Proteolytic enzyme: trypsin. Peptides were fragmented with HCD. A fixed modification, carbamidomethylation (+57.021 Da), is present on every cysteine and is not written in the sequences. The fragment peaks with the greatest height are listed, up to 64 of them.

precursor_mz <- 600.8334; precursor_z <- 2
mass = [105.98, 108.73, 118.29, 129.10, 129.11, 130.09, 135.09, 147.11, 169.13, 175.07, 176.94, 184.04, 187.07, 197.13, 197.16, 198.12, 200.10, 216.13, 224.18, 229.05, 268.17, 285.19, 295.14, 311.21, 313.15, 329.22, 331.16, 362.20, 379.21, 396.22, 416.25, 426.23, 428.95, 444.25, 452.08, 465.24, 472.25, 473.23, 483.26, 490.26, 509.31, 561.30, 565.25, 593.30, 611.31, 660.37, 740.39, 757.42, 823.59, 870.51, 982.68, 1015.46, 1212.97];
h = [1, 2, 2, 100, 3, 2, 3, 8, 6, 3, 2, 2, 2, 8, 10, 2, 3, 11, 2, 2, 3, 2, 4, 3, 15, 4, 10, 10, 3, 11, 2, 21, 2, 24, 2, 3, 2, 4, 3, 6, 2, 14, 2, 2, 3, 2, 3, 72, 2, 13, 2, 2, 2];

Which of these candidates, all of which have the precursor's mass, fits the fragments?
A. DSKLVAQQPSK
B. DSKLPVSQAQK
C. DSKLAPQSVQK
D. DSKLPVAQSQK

Option: D; peptide: DSKLPVAQSQK. b and y ions that find a matching peak: 6 for A, 8 for B, 7 for C and 10 for D.

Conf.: firm, 99%
Fragment matches: y1 at 147.11, y3 at 362.20, y4 at 490.26, y5 at 561.30, y6 at 660.37, y7 at 757.42, y7++ at 379.21, y8 at 870.51, b3 at 331.16, b4 at 444.25, y1-H2O at 129.10, y1-NH3 at 130.09, y4-H2O at 472.25, y4-NH3 at 473.23, y7-NH3 at 740.39, b3-H2O at 313.15, b4-H2O at 426.23, a2 at 175.07, a4 at 416.25, int(PV-CO) at 169.13, int(PV) at 197.13, int(SK-H2O) at 198.12, int(AQ) at 200.10, int(SK) at 216.13, int(PVA) at 268.17, int(SKL-H2O) at 311.21, int(SKL) at 329.22, int(PVAQ) at 396.22, int(PVAQS) at 483.26, int(PVAQSQ) at 611.31